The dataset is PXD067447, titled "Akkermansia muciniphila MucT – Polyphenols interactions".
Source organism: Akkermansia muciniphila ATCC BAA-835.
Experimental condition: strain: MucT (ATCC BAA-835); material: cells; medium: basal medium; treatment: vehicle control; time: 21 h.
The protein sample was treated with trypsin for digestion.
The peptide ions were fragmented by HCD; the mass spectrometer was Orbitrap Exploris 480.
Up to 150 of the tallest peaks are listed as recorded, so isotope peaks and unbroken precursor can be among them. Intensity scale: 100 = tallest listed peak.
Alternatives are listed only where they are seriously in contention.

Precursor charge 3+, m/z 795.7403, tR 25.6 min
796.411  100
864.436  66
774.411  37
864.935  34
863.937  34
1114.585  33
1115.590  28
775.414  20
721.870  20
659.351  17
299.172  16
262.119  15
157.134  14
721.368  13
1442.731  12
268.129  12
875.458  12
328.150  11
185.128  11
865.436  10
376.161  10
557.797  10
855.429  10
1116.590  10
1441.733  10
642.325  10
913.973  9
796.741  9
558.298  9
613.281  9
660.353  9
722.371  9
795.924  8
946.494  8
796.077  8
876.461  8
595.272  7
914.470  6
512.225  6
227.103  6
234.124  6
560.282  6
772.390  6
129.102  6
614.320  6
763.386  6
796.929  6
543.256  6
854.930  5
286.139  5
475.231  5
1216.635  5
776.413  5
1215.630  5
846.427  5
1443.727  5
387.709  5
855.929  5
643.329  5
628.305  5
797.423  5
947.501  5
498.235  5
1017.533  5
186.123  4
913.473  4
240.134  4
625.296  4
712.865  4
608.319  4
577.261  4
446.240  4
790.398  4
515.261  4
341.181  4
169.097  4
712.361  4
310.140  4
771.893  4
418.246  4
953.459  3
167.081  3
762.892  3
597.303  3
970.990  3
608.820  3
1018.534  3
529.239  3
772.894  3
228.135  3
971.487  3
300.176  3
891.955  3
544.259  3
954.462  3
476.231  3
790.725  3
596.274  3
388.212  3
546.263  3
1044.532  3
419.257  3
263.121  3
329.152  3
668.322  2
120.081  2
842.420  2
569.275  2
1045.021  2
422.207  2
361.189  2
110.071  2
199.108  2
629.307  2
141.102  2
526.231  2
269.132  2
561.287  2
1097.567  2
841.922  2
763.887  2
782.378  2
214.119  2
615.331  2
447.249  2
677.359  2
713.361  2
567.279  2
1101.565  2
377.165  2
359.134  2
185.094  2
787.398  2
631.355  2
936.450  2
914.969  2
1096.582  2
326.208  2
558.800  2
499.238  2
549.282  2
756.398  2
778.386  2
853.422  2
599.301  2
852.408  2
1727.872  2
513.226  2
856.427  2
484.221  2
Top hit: ALNFNVPSTPETPAATPGNSSGKK
ID confidence: almost certain, 99%
Modifications: none; Elemental formula: C103H165N29O36; Monoisotopic mass: 2384.1972 Da; Share of listed intensity explained: 73%; Bond coverage: 16 of 23; Source protein: Polysaccharide deacetylase (Amuc_1616, B2ULZ2); Location: 353-376; Neutral mass: 2384.199 Da
Fragment annotation:
imm F	120.081
y1-H2O	129.102
internal-PA-CO	141.102
a2	157.134
internal-PA	169.097
b2	185.128
internal-GK	186.123
internal-TP	199.108
internal-NV	214.119
internal-PE	227.103
internal-LN	228.135
internal-NF-CO	234.124
internal-PAA	240.134
internal-NF	262.119
internal-NF iso1	263.121
internal-PST-H2O	268.129
internal-PST-H2O iso1	269.132
internal-PST	286.139
b3	299.172
b3 iso1	300.176
internal-TPE-H2O	310.140
internal-TPE	328.150
internal-TPE iso1	329.152
internal-TPAA	341.181
internal-FNV	361.189
internal-NFN	376.161
internal-NFN iso1	377.165
y8^2+	387.709
y8^2+ iso1	388.212
a4	418.246
y4	419.257
b4	446.240
internal-NFNV	475.231
internal-NFNV iso1	476.231
b5-NH3	543.256
b5-NH3 iso1	544.259
y12-NH3^2+	549.282
y12^2+	557.797
y12^2+ iso1	558.298
y12^2+ iso2	558.800
b5	560.282
b5 iso1	561.287
internal-PETPAA	567.279
y13^2+	608.319
y13^2+ iso1	608.820
internal-PSTPET	613.281
a6	631.355
b6-NH3	642.325
b6-NH3 iso1	643.329
b6	659.351
b6 iso1	660.353
y7	677.359
y15-H2O^2+	712.361
y15-H2O^2+ iso1	712.865
y15-H2O^2+ iso2	713.361
y15^2+	721.368
y15^2+ iso1	721.870
y15^2+ iso2	722.371
b7	756.398
y16-H2O^2+	762.892
y16^2+	771.893
y16^2+ iso1	772.390
y16^2+ iso2	772.894
y8	774.411
y8 iso1	775.414
y8 iso2	776.413
y18-H2O^2+	854.930
y18-NH3^2+	855.429
y18-NH3^2+ iso1	855.929
y18-NH3^2+ iso2	856.427
y18^2+	863.937
y18^2+ iso1	864.436
y18^2+ iso2	864.935
y18^2+ iso3	865.436
y9	875.458
y9 iso1	876.461
y19^2+	913.473
y19^2+ iso1	913.973
y19^2+ iso2	914.470
y19^2+ iso3	914.969
y10	946.494
y10 iso1	947.501
y11	1017.533
y11 iso1	1018.534
y12-H2O	1096.582
y12-NH3	1097.567
y12	1114.585
y12 iso1	1115.590
y12 iso2	1116.590
y13	1215.630
y13 iso1	1216.635
y15	1441.733
y15 iso1	1442.731
y15 iso2	1443.727